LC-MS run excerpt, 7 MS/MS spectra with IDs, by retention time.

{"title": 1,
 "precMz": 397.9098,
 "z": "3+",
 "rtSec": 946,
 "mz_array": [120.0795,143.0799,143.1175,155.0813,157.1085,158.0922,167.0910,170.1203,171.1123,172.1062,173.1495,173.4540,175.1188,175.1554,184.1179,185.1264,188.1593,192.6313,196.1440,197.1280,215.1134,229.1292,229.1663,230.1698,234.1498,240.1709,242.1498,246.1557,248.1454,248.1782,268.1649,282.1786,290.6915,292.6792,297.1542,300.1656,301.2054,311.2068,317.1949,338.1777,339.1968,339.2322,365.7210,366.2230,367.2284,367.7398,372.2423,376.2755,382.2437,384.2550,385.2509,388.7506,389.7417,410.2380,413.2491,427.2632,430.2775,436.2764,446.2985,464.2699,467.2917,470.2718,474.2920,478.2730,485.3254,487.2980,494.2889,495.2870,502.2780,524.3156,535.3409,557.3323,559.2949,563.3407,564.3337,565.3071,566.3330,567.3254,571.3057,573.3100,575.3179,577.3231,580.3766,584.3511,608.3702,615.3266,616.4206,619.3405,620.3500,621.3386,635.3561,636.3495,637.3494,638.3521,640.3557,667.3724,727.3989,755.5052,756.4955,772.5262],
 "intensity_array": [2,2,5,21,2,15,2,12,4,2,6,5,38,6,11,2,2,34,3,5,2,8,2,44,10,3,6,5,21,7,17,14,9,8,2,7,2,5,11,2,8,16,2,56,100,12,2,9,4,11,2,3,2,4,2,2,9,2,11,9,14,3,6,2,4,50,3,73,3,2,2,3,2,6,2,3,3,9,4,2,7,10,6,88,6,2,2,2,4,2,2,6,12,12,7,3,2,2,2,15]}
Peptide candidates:
1. (tmt)-HQIPGLAAR, probability 0.99
Chemical formula: C50[13C]4H91N16[15N]O13
Monoisotopic mass: 1190.7087 Da
Error: -0.9 ppm
Matched intensity: 60%
Measured neutral mass: 1190.708 Da
Assigned peaks:
b1: 367.2284
y6: 584.3511
b2: 495.2870
y5: 487.2980
whole tag: 230.1698
y1: 175.1188
b2++: 248.1454
int. PG: 155.0813
int. IPG: 268.1649
a1: 339.2322
y1-NH3: 158.0922
a2: 467.2917
b1++: 184.1179
y3: 317.1949
y4: 430.2775
y6-NH3: 567.3254
y6++: 292.6792
y2-NH3: 229.1292
y3-NH3: 300.1656
a3: 580.3766
int. QI: 242.1498
b3: 608.3702
int. GL-CO: 143.1175
y2: 246.1557
int. PGLAA: 410.2380
int. GL: 171.1123
y5-NH3: 470.2718
y1-H2O: 157.1085
y8++: 413.2491
int. AA: 143.0799
int. LA: 185.1264

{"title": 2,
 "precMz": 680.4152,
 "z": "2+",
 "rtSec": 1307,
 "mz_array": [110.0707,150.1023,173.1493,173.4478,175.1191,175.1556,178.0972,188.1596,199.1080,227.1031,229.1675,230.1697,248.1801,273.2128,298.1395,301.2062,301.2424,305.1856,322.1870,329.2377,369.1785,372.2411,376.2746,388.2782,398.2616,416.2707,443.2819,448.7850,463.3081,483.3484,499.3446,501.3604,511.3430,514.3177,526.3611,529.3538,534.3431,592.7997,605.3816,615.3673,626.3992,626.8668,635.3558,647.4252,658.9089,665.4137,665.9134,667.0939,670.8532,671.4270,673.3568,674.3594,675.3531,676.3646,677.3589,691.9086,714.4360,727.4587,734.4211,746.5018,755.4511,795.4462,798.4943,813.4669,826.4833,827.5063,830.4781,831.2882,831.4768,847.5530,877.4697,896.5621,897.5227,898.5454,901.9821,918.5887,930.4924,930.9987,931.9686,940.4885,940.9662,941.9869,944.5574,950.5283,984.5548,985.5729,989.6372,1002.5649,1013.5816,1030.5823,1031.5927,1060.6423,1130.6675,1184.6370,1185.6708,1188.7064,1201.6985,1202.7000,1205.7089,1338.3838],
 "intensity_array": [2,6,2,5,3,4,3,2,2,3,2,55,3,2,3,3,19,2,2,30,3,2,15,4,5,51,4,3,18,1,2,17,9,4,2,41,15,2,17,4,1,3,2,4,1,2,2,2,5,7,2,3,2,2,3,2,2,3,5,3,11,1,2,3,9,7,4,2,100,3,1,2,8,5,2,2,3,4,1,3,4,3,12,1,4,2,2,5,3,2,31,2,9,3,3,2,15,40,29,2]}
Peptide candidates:
1. (tmt)-VSLPEAASK(tmt), probability 0.99
Chemical formula: C55[13C]8H108N12[15N]2O18
Monoisotopic mass: 1358.8175 Da
Error: -1.2 ppm
Matched intensity: 64%
Measured neutral mass: 1358.816 Da
Assigned peaks:
y6: 831.4768
whole tag: 230.1697
b2: 416.2707
b3: 529.3538
y8: 1031.5927
b1: 329.2377
a1: 301.2424
y2: 463.3081
y4: 605.3816
a3: 501.3604
y1: 376.2746
y3: 534.3431
y7: 944.5574
b5: 755.4511
b6: 826.4833
b3-H2O: 511.3430
b7: 897.5227
b2-H2O: 398.2616
y5: 734.4211
a2: 388.2782
b8: 984.5548
y6-H2O: 813.4669
int. PEA: 298.1395
a5: 727.4587
y8-H2O: 1013.5816
int. PEAA: 369.1785
int. PE: 227.1031
a6: 798.4943
int. PE-CO: 199.1080

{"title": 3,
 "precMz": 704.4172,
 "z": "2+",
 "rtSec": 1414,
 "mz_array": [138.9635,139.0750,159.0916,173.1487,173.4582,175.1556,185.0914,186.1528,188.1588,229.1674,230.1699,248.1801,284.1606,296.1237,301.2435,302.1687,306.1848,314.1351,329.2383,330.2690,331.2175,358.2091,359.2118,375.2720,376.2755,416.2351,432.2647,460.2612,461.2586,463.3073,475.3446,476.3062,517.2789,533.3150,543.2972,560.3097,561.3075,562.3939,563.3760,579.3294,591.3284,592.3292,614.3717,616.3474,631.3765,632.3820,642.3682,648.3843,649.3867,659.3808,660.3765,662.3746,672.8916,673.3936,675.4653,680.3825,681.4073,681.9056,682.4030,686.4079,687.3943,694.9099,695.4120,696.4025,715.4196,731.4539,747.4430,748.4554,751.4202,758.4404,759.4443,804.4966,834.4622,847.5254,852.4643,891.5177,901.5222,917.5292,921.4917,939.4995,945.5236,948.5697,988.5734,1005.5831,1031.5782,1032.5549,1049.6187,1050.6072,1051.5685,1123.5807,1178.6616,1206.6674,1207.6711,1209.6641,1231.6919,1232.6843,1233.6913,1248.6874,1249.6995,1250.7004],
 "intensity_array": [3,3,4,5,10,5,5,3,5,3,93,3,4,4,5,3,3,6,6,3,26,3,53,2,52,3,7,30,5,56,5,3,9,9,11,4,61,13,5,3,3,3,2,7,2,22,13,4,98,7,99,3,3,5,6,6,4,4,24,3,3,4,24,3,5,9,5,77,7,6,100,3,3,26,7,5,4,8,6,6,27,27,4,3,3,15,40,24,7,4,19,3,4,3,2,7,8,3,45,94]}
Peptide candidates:
1. (tmt)-ETTVVWSK(tmt), probability 0.99
Chemical formula: C59[13C]8H108N12[15N]2O18
Monoisotopic mass: 1406.8175 Da
Error: +1.7 ppm
Matched intensity: 66%
Measured neutral mass: 1406.820 Da
Assigned peaks:
b5: 759.4443
b4: 660.3765
y3: 649.3867
whole tag: 230.1699
y4: 748.4554
b3: 561.3075
y2: 463.3073
b1: 359.2118
y1: 376.2755
y7: 1049.6187
b2: 460.2612
b6: 945.5236
y6: 948.5697
y5: 847.5254
a1: 331.2175
parent-H2O++: 695.4120
a4: 632.3820
b7: 1032.5549
b4-H2O: 642.3682
b3-H2O: 543.2972
a3: 533.3150
a5: 731.4539
a6: 917.5292
a2: 432.2647
immonium W: 159.0916
int. TTV-H2O: 284.1606
int. TTV: 302.1687
y3-H2O: 631.3765

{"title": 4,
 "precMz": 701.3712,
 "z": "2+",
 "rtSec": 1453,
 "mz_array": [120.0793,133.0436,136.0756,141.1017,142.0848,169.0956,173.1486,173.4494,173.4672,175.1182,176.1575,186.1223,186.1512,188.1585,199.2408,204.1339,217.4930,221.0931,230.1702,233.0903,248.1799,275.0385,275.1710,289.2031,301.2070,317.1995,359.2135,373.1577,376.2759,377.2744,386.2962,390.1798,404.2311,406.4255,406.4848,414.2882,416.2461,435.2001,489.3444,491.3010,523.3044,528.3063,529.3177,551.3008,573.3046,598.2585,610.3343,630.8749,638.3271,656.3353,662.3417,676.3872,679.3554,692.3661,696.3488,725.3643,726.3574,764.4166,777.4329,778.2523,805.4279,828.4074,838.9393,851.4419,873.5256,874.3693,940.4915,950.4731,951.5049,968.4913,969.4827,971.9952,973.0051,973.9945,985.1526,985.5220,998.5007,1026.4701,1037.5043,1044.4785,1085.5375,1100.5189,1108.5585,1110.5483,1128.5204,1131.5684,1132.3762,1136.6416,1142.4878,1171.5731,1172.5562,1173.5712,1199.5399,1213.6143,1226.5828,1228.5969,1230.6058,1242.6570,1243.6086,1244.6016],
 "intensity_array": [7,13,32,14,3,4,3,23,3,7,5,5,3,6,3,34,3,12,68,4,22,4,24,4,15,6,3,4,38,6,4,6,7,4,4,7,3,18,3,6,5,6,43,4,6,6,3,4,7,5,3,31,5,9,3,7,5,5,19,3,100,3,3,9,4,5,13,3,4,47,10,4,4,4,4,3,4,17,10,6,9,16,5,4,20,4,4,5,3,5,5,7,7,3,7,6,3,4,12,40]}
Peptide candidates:
1. (tmt)-SSFSSWDK(tmt), probability 0.90
Chemical formula: C58[13C]8H98N12[15N]2O19
Monoisotopic mass: 1400.7342 Da
Error: -4.5 ppm
Matched intensity: 20%
Measured neutral mass: 1400.728 Da
Assigned peaks:
whole tag: 230.1702
y1: 376.2759
b7: 1026.4701
parent-H2O++: 692.3661
y7: 1085.5375
y5: 851.4419
b5: 725.3643
b2: 404.2311
b4: 638.3271
immonium F: 120.0793
y2: 491.3010
b1: 317.1995
y4: 764.4166
a3: 523.3044
b3: 551.3008
y6: 998.5007
a1: 289.2031
a4: 610.3343

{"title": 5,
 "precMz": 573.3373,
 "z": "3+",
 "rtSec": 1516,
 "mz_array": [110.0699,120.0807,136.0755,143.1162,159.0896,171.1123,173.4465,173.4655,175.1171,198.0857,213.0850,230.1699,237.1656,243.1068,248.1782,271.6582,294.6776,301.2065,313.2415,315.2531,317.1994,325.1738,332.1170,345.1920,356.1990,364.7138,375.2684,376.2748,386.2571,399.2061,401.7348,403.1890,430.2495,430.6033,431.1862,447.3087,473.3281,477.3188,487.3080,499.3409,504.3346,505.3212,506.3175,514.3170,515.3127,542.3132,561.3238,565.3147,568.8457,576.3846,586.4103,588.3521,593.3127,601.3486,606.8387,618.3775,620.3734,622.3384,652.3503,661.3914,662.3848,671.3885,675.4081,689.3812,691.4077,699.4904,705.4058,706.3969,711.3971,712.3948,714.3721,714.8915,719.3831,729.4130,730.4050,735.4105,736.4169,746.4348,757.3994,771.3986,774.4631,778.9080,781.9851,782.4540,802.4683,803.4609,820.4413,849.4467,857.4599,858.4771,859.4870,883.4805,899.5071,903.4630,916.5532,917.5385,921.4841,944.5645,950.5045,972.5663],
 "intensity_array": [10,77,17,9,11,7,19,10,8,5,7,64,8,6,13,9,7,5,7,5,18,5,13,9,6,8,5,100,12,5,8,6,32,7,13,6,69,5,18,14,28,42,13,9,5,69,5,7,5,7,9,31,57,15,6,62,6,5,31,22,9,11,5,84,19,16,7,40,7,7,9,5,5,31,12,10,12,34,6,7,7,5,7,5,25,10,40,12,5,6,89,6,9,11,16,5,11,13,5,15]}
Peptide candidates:
1. (tmt)-SPQFLGLQNQK(tmt), probability 0.99
Chemical formula: C72[13C]8H130N18[15N]2O21
Monoisotopic mass: 1716.9928 Da
Error: -1.6 ppm
Matched intensity: 47%
Measured neutral mass: 1716.990 Da
Assigned peaks:
y1: 376.2748
b6: 859.4870
b4: 689.3812
immonium F: 120.0807
b3: 542.3132
whole tag: 230.1699
y3: 618.3775
y4: 746.4348
y4-NH3: 729.4130
y2: 504.3346
b5: 802.4683
a4: 661.3914
b1: 317.1994
y2-NH3: 487.3080
y3-NH3: 601.3486
b7: 972.5663
a2: 386.2571
int. LG-CO: 143.1162
y6-NH3: 899.5071
a3: 514.3170
int. LG: 171.1123
int. QN: 243.1068
y7++: 515.3127

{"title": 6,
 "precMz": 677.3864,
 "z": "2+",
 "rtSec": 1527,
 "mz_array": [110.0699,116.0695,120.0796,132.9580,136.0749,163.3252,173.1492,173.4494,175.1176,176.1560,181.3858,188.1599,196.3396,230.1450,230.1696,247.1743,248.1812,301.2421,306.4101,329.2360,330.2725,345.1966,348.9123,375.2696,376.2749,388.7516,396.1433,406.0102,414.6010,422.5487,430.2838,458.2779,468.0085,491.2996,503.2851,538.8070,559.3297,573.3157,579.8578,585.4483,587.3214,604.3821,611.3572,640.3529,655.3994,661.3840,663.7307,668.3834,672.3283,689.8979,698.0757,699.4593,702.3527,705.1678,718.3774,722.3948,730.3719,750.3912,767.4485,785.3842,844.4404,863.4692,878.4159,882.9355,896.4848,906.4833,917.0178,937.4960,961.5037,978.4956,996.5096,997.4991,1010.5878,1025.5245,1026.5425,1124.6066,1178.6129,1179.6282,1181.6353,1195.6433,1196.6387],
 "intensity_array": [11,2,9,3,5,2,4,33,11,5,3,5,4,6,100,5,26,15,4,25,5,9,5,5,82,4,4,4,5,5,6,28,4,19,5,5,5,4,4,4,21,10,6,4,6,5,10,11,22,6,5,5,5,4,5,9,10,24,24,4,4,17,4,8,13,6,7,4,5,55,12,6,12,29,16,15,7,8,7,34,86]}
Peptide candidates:
1. (tmt)-VEEYLDK(tmt), probability 0.99
Chemical formula: C56[13C]8H102N10[15N]2O19
Monoisotopic mass: 1352.7593 Da
Error: -0.8 ppm
Matched intensity: 47%
Measured neutral mass: 1352.758 Da
Assigned peaks:
whole tag: 230.1696
y1: 376.2749
b6: 978.4956
y6: 1025.5245
b2: 458.2779
b1: 329.2360
b4: 750.3912
y4: 767.4485
b3: 587.3214
y2: 491.2996
b5: 863.4692
a1: 301.2421
y5: 896.4848
parent-H2O++: 668.3834
y3: 604.3821
a2: 430.2838
immonium Y: 136.0749
a3: 559.3297

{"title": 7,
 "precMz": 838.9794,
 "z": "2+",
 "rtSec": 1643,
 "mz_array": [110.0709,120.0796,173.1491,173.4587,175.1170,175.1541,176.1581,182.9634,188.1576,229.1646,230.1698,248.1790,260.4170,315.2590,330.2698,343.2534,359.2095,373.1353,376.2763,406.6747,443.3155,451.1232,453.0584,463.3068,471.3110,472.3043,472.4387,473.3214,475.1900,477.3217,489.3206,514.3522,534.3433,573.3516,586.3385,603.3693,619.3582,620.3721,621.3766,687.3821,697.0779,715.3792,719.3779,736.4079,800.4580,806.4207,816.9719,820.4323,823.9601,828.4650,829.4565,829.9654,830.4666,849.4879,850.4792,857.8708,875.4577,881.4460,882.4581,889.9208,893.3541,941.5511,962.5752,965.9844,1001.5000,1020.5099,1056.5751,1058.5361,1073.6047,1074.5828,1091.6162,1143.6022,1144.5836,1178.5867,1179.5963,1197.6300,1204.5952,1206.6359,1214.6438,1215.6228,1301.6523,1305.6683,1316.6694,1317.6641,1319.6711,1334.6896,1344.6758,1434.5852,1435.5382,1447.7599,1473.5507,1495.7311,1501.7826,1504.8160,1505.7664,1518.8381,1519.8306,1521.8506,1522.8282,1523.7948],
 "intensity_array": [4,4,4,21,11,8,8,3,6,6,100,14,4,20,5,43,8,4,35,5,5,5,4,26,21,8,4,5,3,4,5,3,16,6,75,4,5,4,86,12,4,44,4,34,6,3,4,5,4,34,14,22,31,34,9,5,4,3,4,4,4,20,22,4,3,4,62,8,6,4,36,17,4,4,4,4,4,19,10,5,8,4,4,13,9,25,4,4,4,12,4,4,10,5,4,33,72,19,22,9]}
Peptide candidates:
1. (tmt)-LQDELLDSASK(tmt), probability 0.99
Chemical formula: C67[13C]8H127N15[15N]2O25
Monoisotopic mass: 1675.9398 Da
Error: +2.6 ppm
Matched intensity: 64%
Measured neutral mass: 1675.944 Da
Assigned peaks:
whole tag: 230.1698
y4: 621.3766
b3: 586.3385
b7: 1056.5751
b4: 715.3792
b1: 343.2534
y8: 1091.6162
y1: 376.2763
y6: 849.4879
b5: 828.4650
y5: 736.4079
parent-NH3++: 830.4666
y2: 463.3068
y10: 1334.6896
parent-H2O++: 829.9654
y7: 962.5752
b2: 471.3110
b6: 941.5511
a1: 315.2590
y9: 1206.6359
b8: 1143.6022
y3: 534.3433
y10-NH3: 1317.6641
a4: 687.3821
b9: 1214.6438
y8-H2O: 1073.6047
a2: 443.3155
y8-NH3: 1074.5828
y4-H2O: 603.3693
b9-NH3: 1197.6300
y5-NH3: 719.3779
y10-H2O: 1316.6694
int. QDE: 373.1353

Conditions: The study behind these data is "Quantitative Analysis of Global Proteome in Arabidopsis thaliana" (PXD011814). Organism of origin: Arabidopsis thaliana. Conditions of this sample: material: seedling. The digest was prepared with trypsin. Mass spectrometer: Q Exactive. Fragmentation method: HCD.